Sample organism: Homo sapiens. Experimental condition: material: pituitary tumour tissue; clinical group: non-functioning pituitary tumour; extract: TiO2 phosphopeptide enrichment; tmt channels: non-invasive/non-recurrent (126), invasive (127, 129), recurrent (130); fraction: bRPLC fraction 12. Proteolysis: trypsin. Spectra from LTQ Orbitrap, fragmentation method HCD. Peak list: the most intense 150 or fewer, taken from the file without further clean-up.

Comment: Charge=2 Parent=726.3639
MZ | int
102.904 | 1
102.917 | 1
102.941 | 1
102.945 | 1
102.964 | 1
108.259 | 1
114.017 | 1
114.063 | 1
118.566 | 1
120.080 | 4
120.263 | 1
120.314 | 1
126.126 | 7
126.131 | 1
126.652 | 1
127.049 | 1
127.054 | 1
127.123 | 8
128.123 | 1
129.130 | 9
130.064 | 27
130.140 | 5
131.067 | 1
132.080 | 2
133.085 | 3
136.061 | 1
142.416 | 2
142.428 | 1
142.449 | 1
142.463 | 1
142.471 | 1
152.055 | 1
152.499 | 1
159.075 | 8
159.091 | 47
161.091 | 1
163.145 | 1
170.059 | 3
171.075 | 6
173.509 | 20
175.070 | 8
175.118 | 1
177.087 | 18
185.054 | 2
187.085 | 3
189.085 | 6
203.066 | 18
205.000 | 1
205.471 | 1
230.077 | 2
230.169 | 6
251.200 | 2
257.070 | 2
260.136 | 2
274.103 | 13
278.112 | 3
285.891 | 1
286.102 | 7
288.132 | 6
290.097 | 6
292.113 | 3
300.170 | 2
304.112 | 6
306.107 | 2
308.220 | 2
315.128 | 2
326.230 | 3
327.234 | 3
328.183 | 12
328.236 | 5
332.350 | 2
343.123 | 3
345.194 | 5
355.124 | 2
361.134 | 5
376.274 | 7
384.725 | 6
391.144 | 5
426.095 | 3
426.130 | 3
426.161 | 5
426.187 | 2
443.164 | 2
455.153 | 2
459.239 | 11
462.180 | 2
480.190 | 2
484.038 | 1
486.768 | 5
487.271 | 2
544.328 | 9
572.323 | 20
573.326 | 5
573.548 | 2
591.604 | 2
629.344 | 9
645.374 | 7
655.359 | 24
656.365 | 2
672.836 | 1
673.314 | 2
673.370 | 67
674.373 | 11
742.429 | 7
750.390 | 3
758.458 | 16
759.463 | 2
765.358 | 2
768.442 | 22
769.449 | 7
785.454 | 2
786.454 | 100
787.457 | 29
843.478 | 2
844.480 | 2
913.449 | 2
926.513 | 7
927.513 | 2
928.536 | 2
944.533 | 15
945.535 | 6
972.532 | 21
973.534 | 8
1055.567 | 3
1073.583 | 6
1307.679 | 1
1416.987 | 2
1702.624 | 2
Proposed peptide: [+229.1629]-DNLTLWTSDSA, 99%
Modified residues: a TMT 6/10/11-plex tag on the N-terminus; Calculated monoisotopic mass: 1450.7143 Da; Error: -0.7 ppm; Intensity explained: 72%; Backbone bonds with an ion: 9 of 10; Protein: 14-3-3 protein theta (YWHAQ, P27348); Observed mass: 1450.713 Da; Termini: one end was not made by the enzyme; Order not shown by the fragments: S10-A11
Labelled peaks:
mz,ion
786.454,b5
673.370,b4
159.091,immonium W
787.457,b5+i
655.359,b4-18
768.442,b5-18
972.532,b6
572.323,b3
177.087,y2
203.066,int. SD
758.458,a5
944.533,a6
274.103,y3-18
459.239,b2
674.373,b4+i
129.130,reporter
544.328,a3
973.534,b6+i
127.123,reporter
175.070,int. SD-28
159.075,y2-18
126.126,reporter
286.102,int. TSD-18
769.449,b5-18+i
645.374,a4
288.132,int. WT
1073.583,b7
189.085,int. TS
304.112,int. TSD
171.075,int. TS-18
945.535,a6+i
230.169,tag ion
290.097,int. SDS
391.144,int. TSDS
130.140,reporter
573.326,b3+i
361.134,y4-18
345.194,b1
1055.567,b7-18
292.113,y3
300.170,int. LW
260.136,int. WT-28
185.054,int. SD-18
656.365,b4-18+i
462.180,y5-18
759.463,a5+i
480.190,y5
161.091,int. TS-28
128.123,reporter
126.131,reporter